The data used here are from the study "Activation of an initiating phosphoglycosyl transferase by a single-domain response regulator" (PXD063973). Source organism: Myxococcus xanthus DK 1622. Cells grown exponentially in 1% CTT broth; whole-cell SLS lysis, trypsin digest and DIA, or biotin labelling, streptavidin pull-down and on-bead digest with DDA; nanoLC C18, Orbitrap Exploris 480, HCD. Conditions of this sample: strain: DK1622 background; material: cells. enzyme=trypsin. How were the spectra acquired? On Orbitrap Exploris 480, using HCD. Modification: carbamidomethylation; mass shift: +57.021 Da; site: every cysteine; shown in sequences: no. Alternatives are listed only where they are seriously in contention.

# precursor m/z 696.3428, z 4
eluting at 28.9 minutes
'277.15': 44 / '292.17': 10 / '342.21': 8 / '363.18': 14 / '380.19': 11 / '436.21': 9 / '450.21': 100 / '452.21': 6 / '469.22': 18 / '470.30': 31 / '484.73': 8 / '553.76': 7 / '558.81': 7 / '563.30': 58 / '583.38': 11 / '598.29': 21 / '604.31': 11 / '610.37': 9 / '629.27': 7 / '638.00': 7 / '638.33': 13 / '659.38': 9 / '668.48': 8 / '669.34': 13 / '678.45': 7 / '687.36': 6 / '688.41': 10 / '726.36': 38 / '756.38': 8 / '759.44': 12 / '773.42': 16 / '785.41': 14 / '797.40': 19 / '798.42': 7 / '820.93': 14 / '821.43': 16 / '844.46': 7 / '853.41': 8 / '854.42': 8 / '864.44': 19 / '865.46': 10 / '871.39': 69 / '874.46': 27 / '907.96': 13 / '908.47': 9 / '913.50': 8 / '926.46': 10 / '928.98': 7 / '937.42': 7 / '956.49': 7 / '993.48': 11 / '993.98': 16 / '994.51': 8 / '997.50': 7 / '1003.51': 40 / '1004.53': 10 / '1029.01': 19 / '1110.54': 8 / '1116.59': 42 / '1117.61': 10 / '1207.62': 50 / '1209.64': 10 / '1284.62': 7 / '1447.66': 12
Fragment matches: 292.17 = internal YK | 363.18 = y3 | 380.19 = b3 | 436.21 = b8++ | 450.21 = y4 | 484.73 = b9++ | 563.30 = y5 | 598.29 = b5 | 604.31 = y11++ | 638.00 = y18+++ | 669.34 = b6 | 726.36 = y6 | 756.38 = b7 | 785.41 = y14++ | 797.40 = y7 | 820.93 = y15++ | 821.43 = y15++ isotope | 864.44 = y16++ | 871.39 = b8 | 907.96 = y17++ | 928.98 = b18++ | 956.49 = y18++ | 993.48 = b19++ | 993.98 = b19++ isotope | 1029.01 = b20++ | 1110.54 = y10 | 1207.62 = y11 | 1447.66 = b14
Candidates, best first: {"LEHAFASDPSSAAYKPLAEAYLSMGR": "near certain, 99%"}
Monoisotopic mass: 2781.3432 Da
Intensity explained: 57%
Cleavages seen: 18 of 25
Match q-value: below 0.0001
From protein: Tetratricopeptide repeat protein (MXAN_5319, Q1D1K3)
Location: 71-96
Species: Myxococcus xanthus
Likely interfering peptide: YLIEDAELTIGR [z=2] - 277.15 = b2 | 759.44 = y7 | 874.46 = y8 | 1003.51 = y9 | 1116.59 = y10